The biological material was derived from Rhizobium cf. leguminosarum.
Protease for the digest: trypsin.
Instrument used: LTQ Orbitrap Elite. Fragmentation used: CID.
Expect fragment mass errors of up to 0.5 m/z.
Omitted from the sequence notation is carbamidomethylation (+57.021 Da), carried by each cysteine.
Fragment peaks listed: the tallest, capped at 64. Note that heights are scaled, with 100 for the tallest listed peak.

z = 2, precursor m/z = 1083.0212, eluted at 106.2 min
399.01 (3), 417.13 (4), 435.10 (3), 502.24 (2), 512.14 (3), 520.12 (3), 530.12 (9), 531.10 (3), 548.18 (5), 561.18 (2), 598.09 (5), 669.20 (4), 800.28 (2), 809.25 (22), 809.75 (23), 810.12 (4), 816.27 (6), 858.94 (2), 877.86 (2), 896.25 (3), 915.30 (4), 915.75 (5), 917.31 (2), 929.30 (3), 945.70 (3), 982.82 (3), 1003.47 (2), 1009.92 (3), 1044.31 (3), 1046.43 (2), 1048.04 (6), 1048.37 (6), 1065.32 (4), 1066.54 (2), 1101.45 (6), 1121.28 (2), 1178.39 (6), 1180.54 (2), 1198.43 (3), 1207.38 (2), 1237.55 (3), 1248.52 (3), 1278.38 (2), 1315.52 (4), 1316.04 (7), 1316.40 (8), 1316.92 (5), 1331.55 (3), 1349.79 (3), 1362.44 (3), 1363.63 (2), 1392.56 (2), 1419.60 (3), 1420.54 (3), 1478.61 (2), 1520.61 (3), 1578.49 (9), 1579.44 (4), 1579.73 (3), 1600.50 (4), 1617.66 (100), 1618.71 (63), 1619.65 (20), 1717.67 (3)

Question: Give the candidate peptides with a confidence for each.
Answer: ISFTVPTGNFGDIFAGYCAK
Reliability: 0.99
Runners-up: none in contention

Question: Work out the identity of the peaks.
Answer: 530.12 is b5-H2O; 531.10 is b5-H2O M+1; 548.18 is b5; 598.09 is y5; 669.20 is y6; 809.75 is y15++; 816.27 is y7; 858.94 is y16++; 917.31 is b9; 929.30 is y8; 1044.31 is y9; 1046.43 is b10-H2O; 1101.45 is y10; 1248.52 is y11; 1331.55 is b13-H2O; 1362.44 is y12; 1363.63 is y12 M+1; 1419.60 is y13; 1420.54 is y13 M+1; 1478.61 is b14-H2O; 1520.61 is y14; 1617.66 is y15; 1618.71 is y15 M+1